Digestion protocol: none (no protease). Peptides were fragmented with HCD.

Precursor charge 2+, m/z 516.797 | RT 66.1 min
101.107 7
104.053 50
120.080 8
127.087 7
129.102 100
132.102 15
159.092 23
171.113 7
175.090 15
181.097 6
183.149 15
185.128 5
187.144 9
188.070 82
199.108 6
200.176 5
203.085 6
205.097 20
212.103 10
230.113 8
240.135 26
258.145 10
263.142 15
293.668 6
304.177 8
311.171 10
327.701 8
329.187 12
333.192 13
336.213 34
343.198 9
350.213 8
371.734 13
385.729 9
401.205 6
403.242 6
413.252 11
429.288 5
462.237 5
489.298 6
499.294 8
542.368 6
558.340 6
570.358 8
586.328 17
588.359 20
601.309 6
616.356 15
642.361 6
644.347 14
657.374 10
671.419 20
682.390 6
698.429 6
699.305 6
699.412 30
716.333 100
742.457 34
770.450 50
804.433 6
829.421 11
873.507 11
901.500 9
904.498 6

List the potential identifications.
1. KTREAIAML - 99%

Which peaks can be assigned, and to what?
y1	132.10
y2	263.14
y8	904.50
b5	586.33
b5^2	293.67
b6	699.41
b6^2	350.21
b7	770.45
b7^2	385.73
b8	901.50
b6-NH3	682.39
a1	101.11
a6	671.42
a7	742.46
immonium M	104.05

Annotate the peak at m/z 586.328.
You are looking at b5 at m/z 586.328, which corresponds to the first 5 residues (KTREA), charge 1+.

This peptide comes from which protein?
Cohesin subunit SA-2 (STAG2, Q8N3U4), residues 965 to 973.

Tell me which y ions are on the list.
y1, y2 and y8.

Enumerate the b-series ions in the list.
b5, b6, b7 and b8.